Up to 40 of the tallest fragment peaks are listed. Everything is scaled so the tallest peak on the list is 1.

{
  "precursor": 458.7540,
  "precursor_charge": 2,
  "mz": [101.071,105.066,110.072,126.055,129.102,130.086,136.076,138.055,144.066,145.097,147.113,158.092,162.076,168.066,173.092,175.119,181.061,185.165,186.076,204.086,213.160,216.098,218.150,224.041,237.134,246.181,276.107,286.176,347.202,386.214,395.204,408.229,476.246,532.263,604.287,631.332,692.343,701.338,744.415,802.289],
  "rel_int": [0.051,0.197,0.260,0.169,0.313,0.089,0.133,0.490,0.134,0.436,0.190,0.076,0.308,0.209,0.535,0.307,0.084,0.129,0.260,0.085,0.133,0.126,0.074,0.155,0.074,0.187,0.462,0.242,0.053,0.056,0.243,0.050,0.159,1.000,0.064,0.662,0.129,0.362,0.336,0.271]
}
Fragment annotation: 175.119: y1 +R | 395.204: y3 +GY | 532.263: y4 +H | 631.332: y5 +V | 744.415: y6 +I | 408.229: y7(2+) +A | 173.092: b2 +TA | 286.176: b3 +I | 158.092: y1-NH3 | 145.097: a2 | 185.165: internal-IV-CO | 213.160: internal-IV | 237.134: internal-VH | 110.072: immonium H | 136.076: immonium Y
Best candidate: TAIVHGYR 99%
Monoisotopic mass: 915.4926 Da | Protein: Uncharacterized oxidoreductase YtbE (ytbE, O34678)

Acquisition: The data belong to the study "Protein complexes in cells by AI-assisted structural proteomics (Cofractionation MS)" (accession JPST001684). Sample species: Bacillus subtilis subsp. subtilis str. 168. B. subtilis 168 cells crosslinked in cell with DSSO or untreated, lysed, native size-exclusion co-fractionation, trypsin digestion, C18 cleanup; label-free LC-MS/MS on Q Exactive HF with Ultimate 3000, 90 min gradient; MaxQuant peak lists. Sample conditions: strain: 168. Proteins were subjected to digestion with trypsin.